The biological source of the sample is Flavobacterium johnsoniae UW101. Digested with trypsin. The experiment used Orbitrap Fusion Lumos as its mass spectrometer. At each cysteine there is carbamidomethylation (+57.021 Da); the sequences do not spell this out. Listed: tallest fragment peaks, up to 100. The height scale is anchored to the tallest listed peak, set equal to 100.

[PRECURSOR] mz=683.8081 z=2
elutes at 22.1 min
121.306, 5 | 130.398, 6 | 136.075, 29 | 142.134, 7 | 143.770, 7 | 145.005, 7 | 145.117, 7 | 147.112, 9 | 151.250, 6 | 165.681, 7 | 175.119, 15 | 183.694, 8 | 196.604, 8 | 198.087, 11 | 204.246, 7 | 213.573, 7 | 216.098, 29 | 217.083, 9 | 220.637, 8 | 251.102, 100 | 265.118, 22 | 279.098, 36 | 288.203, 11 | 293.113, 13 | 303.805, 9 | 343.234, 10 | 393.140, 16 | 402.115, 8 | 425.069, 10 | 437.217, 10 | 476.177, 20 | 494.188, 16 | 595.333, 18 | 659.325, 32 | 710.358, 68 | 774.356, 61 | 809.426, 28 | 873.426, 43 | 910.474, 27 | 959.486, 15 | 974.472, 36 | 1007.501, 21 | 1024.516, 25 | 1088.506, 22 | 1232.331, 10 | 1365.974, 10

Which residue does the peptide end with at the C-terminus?
That is arginine (R).

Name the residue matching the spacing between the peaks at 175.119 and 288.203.
Gap 113.084: leucine or isoleucine (L/I), residue mass 113.084.

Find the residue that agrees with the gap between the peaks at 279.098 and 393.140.
Subtraction gives 114.042, which matches the residue mass of asparagine (N) (114.043).

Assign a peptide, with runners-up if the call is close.
* DYNTVDM[Oxidation]SHIR - confident

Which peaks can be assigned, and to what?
{"a2": 251.102, "y6-CH4SO": 710.358, "y6": 774.356, "y7": 873.426, "b2": 279.098, "y8": 974.472, "y5": 659.325, "internal NT": 216.098, "imm(Y)": 136.075, "y7-CH4SO": 809.426, "y8-CH4SO": 910.474, "y9-CH4SO": 1024.516, "y9": 1088.506, "b4-H2O": 476.177, "y5-CH4SO": 595.333, "b4": 494.188, "b3": 393.140, "y1": 175.119, "internal NT-H2O": 198.087, "y2": 288.203, "y7²⁺": 437.217}

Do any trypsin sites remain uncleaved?
None were missed.

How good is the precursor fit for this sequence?
m/z calculated: 683.8064. Resulting error: +2.4 ppm.